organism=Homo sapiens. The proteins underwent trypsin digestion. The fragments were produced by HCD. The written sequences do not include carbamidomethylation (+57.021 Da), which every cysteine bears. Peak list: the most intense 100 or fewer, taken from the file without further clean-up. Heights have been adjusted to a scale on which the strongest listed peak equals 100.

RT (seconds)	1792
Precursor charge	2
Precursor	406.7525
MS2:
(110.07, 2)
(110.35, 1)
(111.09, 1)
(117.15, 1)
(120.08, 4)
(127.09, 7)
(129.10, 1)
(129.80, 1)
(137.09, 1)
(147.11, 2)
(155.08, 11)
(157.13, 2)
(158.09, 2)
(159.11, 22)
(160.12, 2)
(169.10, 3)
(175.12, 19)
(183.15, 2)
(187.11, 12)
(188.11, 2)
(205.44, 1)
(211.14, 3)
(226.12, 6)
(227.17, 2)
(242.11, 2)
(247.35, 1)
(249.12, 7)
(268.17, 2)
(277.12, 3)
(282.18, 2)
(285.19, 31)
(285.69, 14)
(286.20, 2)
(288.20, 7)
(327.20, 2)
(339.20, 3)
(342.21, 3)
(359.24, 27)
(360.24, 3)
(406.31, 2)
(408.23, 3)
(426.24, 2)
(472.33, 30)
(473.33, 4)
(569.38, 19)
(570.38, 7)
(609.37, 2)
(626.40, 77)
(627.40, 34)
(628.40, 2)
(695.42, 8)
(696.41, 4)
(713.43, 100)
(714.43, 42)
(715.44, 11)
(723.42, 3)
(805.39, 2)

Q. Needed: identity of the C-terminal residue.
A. Arginine, R.

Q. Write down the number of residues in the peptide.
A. It has 8 residues.

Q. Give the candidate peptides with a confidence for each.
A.
* VSGPLALR	confident

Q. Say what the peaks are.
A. 713.43 y7, 626.40 y6, 714.43 y7 13C, 627.40 y6 13C, 285.19 y5 2+, 472.33 y4, 359.24 y3, 159.11 a2, 175.12 y1, 569.38 y5, 285.69 y5 2+ 13C, 187.11 b2, 715.44 y7 13C2, 155.08 GP internal, 695.42 y7-H2O, 570.38 y5 13C, 127.09 GP-CO internal, 288.20 y2, 226.12 b3-H2O, 473.33 y4 13C, 339.20 GPLA internal, 169.10 b2-H2O, 342.21 y3-NH3, 360.24 y3 13C, 211.14 PL internal, 609.37 y6-NH3, 183.15 PL-CO internal, 628.40 y6 13C2, 268.17 GPL internal, 158.09 y1-NH3, 282.18 PLA internal, 160.12 a2 13C, 242.11 SGP internal, 286.20 y5 2+ 13C2, 188.11 b2 13C

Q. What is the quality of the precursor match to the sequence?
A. The calculated m/z comes out at 406.7531, for an error of -1.4 ppm.

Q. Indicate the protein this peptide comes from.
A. Hypermethylated in cancer 2 protein (HIC2, Q96JB3), residues 2 to 9.

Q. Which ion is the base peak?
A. m/z 713.43 corresponds to y7, i.e. the last 7 residues (SGPLALR), charge 1+.

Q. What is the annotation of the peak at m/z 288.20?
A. The signal at m/z 288.20 corresponds to y2, namely the last 2 residues (LR), charge 1+.